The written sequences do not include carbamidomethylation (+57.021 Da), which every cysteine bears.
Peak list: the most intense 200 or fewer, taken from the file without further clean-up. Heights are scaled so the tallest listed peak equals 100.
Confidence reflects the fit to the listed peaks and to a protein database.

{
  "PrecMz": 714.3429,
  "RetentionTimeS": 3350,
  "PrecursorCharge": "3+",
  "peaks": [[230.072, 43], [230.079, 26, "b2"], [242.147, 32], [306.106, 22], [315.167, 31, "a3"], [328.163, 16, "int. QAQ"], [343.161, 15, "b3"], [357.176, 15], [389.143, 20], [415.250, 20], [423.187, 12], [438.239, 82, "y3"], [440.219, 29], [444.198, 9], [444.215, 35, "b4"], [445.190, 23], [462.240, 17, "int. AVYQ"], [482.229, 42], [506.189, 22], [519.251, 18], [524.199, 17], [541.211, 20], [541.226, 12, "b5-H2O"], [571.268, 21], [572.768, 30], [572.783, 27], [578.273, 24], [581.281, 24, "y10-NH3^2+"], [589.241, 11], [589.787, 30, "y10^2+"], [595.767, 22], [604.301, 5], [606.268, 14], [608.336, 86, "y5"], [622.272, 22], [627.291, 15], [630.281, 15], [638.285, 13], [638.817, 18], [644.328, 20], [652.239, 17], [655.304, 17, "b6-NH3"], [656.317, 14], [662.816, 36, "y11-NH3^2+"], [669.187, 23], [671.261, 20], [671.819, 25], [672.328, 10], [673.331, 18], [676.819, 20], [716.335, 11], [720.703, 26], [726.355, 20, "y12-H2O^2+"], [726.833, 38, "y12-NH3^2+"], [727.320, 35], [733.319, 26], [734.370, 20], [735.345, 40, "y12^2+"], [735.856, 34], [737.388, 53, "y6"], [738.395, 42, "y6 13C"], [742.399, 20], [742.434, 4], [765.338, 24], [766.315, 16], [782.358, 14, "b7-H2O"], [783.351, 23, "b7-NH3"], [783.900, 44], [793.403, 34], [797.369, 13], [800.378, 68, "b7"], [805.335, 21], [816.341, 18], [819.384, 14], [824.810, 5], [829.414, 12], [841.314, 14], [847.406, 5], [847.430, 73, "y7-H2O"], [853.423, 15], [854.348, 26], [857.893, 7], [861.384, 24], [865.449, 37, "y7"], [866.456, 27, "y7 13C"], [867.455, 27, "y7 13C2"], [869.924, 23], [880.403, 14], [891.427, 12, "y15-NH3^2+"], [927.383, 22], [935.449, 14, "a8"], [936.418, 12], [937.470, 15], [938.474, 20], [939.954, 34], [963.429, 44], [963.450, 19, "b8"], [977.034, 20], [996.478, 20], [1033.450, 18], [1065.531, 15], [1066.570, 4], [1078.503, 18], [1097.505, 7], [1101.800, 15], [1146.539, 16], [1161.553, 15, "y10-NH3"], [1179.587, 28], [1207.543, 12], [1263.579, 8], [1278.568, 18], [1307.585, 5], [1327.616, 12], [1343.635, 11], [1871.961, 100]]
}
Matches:
#1 DNLTDLQYNQAQEAVYQK [firm, 99%]
Mods: none; Calculated monoisotopic mass: 2140.0073 Da; Matched intensity: 35%; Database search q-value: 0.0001; Source protein: Outer membrane protein, cobalt-zinc-cadmium efflux system (SAMN05444388_10747, A0A1M5QJG1); Position in protein: 128-145; Species: Flavobacterium johnsoniae; Observed mass: 2140.007 Da; Order taken from the database: D1-N2, D5-L6, N9-A11, A14-V15, Y16-K18

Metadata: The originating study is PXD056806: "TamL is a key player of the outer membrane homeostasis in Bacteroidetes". Origin (species): Flavobacterium johnsoniae. Sample conditions: medium: CYE medium. Proteins were proteolysed with trypsin. Mass spectrometer used: timsTOF Pro.